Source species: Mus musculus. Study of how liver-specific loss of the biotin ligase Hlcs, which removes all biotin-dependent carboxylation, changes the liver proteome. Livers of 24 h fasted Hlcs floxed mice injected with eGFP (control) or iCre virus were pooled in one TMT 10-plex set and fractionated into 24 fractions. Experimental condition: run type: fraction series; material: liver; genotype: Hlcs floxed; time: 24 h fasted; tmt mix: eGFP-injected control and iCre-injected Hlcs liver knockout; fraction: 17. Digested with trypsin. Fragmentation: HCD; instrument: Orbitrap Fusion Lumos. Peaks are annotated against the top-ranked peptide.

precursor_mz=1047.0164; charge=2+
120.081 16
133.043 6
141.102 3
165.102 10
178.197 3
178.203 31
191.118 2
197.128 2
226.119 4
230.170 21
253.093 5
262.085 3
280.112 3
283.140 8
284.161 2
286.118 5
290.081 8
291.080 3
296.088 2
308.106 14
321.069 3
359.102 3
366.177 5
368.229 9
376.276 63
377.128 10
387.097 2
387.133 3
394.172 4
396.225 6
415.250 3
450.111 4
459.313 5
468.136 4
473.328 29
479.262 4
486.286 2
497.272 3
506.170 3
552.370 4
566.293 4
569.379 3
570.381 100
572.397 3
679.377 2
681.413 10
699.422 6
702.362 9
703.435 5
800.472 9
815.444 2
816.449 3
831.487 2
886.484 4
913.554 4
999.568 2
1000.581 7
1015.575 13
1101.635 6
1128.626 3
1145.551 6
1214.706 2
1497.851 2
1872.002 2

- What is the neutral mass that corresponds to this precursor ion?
  2092.018 Da, i.e. (m/z − 1.00728) × 2.

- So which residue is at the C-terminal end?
  K (lysine).

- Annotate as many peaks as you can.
  y3	570.381
y1	376.276
y2	473.328
tag ion	230.170
immonium F	120.081
b2	308.106
y4-H2O	681.413
y5	800.472
int. C[Carbamidomethyl]E	290.081
int. PAGG	283.140
y7	1000.581
immonium C(cam)	133.043
int. PAGGL	396.225
y4	699.422
y8	1101.635
int. PAG	226.119
int. C[Carbamidomethyl]C[Carbamidomethyl]E	450.111
b3	468.136
y6	913.554
y3-H2O	552.370
a2	280.112
int. C[Carbamidomethyl]EP	387.133
int. C[Carbamidomethyl]E-CO	262.085
int. C[Carbamidomethyl]C[Carbamidomethyl]	321.069
int. PAGGLT	497.272

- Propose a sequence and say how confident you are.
    FC[Carbamidomethyl]C[Carbamidomethyl]EPAGGLTSLTEPPK[TMT6plex]: almost certain, 99%